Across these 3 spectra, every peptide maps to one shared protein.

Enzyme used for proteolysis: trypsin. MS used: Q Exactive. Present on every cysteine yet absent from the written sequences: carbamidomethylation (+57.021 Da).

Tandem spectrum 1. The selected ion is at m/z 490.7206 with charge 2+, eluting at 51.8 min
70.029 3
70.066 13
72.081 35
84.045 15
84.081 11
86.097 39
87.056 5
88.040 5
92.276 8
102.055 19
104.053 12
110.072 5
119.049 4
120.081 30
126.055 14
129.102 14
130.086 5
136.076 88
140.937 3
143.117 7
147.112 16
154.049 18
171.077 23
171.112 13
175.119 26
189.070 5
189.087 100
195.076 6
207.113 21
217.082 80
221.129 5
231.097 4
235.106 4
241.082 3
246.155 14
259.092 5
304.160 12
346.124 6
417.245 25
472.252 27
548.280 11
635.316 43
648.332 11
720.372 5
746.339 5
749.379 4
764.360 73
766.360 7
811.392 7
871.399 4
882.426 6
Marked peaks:
ion	m/z
imm(E-H2O)	84.045
imm(L/I)	86.097
imm(E)	102.055
imm(M)	104.053
y1	175.119
a2	189.087
b2	217.082
internal EE-CO	231.097
internal EE-H2O	241.082
internal EE	259.092
y2	304.160
b3	346.124
y3	417.245
y4	548.280
y5	635.316
y6	764.360
Best match: SEESMIER, near certain, 99%

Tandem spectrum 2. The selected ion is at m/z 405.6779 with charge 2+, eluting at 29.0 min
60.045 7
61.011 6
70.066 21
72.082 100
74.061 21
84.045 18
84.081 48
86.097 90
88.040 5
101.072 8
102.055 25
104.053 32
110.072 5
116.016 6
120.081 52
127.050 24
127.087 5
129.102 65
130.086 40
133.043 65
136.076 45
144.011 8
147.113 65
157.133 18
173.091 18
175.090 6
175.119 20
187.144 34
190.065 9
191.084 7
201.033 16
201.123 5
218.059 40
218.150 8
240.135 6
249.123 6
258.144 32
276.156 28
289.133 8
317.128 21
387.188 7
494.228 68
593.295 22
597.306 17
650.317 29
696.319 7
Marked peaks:
ion	m/z
imm(S)	60.045
imm(V)	72.082
imm(E-H2O)	84.045
imm(K-NH3)	84.081
imm(E)	102.055
imm(M)	104.053
y1-H2O	129.102
y1-NH3	130.086
a1	133.043
y1	147.113
a2	190.065
b2	218.059
y2-H2O	258.144
y2	276.156
a3	289.133
b3	317.128
y4	494.228
y5	593.295
y6	650.317
Best match: CGVSMEK, near certain, 99%

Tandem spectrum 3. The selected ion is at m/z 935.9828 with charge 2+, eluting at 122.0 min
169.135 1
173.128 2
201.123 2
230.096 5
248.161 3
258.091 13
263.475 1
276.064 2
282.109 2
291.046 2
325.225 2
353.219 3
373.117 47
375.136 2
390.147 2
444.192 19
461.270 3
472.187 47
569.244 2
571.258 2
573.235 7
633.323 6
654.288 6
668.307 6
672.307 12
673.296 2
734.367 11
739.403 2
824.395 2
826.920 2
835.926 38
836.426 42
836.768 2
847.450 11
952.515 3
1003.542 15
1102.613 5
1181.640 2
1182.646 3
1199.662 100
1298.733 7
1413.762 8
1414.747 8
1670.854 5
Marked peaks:
ion	m/z
a2	173.128
b2	201.123
internal PC-CO	230.096
y2	248.161
internal PC	258.091
internal CD	276.064
internal VPVG	353.219
internal PCD	373.117
internal CDV	375.136
y4	461.270
internal PCDV	472.187
b5	573.235
y6	633.323
b6-H2O	654.288
internal PCDVPV	668.307
b6	672.307
y7	734.367
y16-H2O++	826.920
y16++	835.926
y16++ isotope	836.426
y8	847.450
y10	1003.542
y11	1102.613
y12-H2O	1181.640
y12-NH3	1182.646
y12	1199.662
y13	1298.733
y14	1413.762
y16	1670.854
Best match: VTPCDVPVGVITGDNVTK, near certain, 99%

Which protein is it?
fructose-bisphosphate aldolase (THAPSDRAFT_270288, B8C631, Thalassiosira pseudonana).

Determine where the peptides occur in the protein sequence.
VTPCDVPVGVITGDNVTK (2-19), SEESMIER (335-342), CGVSMEK (343-349).

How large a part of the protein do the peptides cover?
Out of 393 residues, 33; that is 8%.